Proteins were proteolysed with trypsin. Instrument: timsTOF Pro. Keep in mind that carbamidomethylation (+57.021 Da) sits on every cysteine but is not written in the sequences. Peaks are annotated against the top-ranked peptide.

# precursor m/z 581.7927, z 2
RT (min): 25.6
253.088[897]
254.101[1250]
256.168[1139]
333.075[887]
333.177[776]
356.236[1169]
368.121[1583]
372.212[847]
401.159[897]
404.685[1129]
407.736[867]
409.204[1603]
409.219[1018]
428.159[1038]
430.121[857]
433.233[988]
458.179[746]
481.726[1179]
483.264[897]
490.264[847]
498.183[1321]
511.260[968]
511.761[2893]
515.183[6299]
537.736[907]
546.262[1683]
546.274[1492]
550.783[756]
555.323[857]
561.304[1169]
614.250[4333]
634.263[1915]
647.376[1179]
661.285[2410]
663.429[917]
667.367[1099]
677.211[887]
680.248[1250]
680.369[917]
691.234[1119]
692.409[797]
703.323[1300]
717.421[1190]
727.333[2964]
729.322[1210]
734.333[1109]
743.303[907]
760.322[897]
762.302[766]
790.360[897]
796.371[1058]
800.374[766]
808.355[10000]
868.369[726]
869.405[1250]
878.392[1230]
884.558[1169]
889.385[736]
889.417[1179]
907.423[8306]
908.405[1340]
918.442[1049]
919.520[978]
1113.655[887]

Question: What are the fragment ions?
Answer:
  409.204 y3+ +DFK
  546.262 y4+ +H
  661.285 y5+ +D
  808.355 y6+ +F
  404.685 y6++
  907.423 y7+ +V
  546.274 y9++ +AI
  869.405 b8+
  889.417 y7-H2O+
  515.183 int FDHD

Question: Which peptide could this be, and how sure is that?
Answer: AAIVFDHDFK
Probability: 99%

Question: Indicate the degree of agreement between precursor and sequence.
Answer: Referenced to the computed m/z of 581.7982, the error is -9.5 ppm.

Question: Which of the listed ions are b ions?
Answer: b8.

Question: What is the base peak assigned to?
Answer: The ion at m/z 808.355 is y6+, corresponding to the last 6 residues (FDHDFK), charge 1+.

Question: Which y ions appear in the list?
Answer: y3, y4, y5, y6, y7 and y9.